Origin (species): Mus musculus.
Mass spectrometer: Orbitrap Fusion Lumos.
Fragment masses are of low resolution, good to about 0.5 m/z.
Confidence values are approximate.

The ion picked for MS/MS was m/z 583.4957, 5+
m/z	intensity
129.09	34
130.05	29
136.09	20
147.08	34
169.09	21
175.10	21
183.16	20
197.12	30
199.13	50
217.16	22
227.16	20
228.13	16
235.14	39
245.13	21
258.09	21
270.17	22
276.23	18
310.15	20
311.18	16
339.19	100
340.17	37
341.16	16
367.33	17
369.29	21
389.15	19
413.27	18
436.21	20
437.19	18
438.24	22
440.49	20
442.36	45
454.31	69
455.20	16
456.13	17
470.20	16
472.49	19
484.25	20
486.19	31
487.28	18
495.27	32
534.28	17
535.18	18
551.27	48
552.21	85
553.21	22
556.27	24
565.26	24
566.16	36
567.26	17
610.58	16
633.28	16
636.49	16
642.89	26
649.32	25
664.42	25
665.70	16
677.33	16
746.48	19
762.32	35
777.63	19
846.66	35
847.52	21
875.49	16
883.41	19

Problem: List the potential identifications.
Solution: RLS(ph)DPLLLPHHDETGGLVHLEDLEK (99%)

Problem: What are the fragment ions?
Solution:
339.19: b3-H3PO4
552.21: b4
454.31: b4-H3PO4
551.27: b5-H3PO4
442.36: y7 2+
762.32: b6
846.66: y15 2+
147.08: y1
129.09: a1 or y1-H2O
664.42: b6-H3PO4
649.32: b5
270.17: b2
553.21: b4 isotope
258.09: y2-H2O
389.15: y3
883.41: y7
746.48: y6
535.18: b4-NH3
276.23: y2 or b5-H3PO4 2+
633.28: y5
875.49: b7
455.20: b4-H3PO4 isotope

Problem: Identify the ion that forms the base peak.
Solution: Identity of m/z 339.19: b3-H3PO4 - the first 3 residues (RLS), charge 1+ after loss of phosphoric acid.

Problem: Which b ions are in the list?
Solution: b2, b4, b5, b6 and b7.

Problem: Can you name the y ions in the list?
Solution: y1, y3, y5, y6, y7 and y15.

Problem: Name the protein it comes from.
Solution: Protein phosphatase Slingshot homolog 1 (Ssh1, Q76I79), residues 514 to 538.